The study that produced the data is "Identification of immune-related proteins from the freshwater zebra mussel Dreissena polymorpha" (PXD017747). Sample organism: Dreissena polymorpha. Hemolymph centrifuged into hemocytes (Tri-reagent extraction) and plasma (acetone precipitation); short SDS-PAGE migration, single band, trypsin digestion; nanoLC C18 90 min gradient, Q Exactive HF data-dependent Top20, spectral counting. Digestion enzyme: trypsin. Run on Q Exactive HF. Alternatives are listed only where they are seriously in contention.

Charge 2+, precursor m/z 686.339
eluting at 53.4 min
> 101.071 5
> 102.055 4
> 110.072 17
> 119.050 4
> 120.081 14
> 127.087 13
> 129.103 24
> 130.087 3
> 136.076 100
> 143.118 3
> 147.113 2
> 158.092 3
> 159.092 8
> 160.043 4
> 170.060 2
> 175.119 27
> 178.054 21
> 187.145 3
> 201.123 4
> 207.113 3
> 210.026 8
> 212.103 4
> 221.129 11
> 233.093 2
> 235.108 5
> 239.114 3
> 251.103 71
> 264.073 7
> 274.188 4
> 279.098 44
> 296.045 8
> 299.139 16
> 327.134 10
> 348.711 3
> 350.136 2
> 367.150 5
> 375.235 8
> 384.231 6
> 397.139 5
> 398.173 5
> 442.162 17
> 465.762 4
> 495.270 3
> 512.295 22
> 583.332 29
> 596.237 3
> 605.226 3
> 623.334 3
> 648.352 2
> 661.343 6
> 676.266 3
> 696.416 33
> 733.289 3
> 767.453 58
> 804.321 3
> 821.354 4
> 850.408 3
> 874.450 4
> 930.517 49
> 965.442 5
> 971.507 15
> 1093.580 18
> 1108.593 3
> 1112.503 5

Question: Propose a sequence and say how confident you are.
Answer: DYYYALAHTVR [99%]

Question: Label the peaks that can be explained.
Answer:
136.076  imm. Y
251.103  a2
767.453  y7
930.517  y8
279.098  b2
696.416  y6
583.332  y5
175.119  y1
512.295  y4
1093.580  y9
110.072  imm. H
442.162  b3
299.139  int(YY-CO)
327.134  int(YY)
375.235  y3
384.231  y7^2
398.173  int(YYA)
235.108  int(YA)
274.188  y2
465.762  y8^2
201.123  int(TV)
207.113  int(YA-CO)
676.266  b5
495.270  y4-NH3
158.092  y1-NH3
348.711  y6^2
605.226  b4
239.114  int(HT)